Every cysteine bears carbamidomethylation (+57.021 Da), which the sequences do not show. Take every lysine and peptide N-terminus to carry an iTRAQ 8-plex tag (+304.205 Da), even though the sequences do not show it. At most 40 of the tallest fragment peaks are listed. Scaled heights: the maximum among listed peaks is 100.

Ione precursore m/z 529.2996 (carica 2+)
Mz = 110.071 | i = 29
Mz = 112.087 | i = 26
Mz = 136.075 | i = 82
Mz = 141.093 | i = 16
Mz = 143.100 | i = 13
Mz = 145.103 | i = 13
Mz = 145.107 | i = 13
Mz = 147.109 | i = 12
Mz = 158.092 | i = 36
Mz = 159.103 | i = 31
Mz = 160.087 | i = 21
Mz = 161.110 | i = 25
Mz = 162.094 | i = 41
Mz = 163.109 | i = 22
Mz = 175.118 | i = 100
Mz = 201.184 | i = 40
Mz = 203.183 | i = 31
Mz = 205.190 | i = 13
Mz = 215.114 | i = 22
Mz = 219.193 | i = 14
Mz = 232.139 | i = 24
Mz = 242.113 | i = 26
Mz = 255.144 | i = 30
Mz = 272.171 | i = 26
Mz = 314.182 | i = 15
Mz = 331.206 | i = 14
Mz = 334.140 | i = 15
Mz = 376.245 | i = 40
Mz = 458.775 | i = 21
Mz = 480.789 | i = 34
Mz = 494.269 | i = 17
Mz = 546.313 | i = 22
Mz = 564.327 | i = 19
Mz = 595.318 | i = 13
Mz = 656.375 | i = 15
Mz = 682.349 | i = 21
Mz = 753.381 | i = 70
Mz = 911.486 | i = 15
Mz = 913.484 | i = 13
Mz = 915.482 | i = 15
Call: ASTYVGR
Probability correct: 0.99
Also possible: n/a
Calculated mass: 1056.5871 Da
Cleavages seen: 6 of 6
Precursor neutral mass: 1056.585 Da
Order taken from the database: none
Peak assignments:
112.087  R-NH3 immonium
136.075  Y immonium
158.092  y1-NH3
175.118  y1
215.114  y2-NH3
232.139  y2
314.182  y3-NH3
331.206  y3
376.245  b1
494.269  y4
546.313  b3-H2O
564.327  b3
595.318  y5
682.349  y6

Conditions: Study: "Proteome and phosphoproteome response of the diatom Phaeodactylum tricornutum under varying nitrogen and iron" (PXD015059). The sample under study is from Phaeodactylum tricornutum. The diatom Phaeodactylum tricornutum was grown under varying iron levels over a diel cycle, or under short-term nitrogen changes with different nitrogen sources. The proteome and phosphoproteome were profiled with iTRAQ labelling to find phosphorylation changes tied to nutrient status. Trypsin digestion, iTRAQ 8-plex labelling, fractionation, IMAC phosphopeptide enrichment for phospho runs, LC-MS/MS on LTQ Orbitrap Velos or Velos Pro. Sample conditions: material: cells; fraction: fraction 2. The data come from LTQ Orbitrap Velos.